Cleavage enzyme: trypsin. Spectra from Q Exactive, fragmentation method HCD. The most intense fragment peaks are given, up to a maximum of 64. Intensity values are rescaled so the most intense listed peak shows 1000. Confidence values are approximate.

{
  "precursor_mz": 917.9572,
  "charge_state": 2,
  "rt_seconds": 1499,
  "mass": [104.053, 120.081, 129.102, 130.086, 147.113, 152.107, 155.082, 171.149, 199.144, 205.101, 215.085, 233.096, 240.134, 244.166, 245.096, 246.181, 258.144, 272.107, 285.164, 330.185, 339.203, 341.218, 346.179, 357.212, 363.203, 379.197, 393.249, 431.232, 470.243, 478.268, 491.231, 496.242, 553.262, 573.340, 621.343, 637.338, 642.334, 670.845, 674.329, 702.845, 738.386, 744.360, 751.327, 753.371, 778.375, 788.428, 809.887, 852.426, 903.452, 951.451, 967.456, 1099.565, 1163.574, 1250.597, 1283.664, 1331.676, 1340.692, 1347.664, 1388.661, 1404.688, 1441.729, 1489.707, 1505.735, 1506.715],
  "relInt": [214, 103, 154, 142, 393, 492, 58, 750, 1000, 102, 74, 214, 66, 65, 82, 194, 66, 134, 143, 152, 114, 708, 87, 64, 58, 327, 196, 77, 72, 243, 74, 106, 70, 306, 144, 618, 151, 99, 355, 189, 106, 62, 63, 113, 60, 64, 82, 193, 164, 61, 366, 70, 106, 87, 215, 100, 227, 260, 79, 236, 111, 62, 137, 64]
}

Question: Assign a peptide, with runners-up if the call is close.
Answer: {"VVMTGPSK[Crotonyl]DNTPM[Oxidation]FVK": 0.99}

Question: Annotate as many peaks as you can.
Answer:
147.11,y1
246.18,y2
393.25,y3
637.34,y5
738.39,y6
852.43,y7
967.46,y8
1163.57,y9
1250.60,y10
1347.66,y11
674.33,y11 2+
1404.69,y12
702.85,y12 2+
1505.74,y13
753.37,y13 2+
199.14,b2
330.19,b3
431.23,b4
129.10,y1-H2O
130.09,y1-NH3
573.34,y5-CH4SO
788.43,y7-CH4SO
903.45,y8-CH4SO
1283.66,y11-CH4SO
642.33,y11-CH4SO 2+
1340.69,y12-CH4SO
670.85,y12-CH4SO 2+
1441.73,y13-CH4SO
744.36,y13-H2O 2+
809.89,y14-H2O 2+
470.24,b5-H2O
171.15,a2
155.08,int. GP
205.10,int. MT-CO
215.09,int. MT-H2O
233.10,int. MT
245.10,int. PM[Oxidation]
491.23,int. PM[Oxidation]FV
496.24,int. PSK[Crotonyl]D
104.05,M immonium
120.08,F immonium

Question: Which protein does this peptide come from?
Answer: Glyceraldehyde-3-phosphate dehydrogenase A (gapA, P0A9B4), residues 117 to 132.

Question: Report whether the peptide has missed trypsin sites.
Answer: Missed cleavages: none.

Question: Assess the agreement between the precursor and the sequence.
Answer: The calculated m/z is 917.9575, so the error is -0.4 ppm.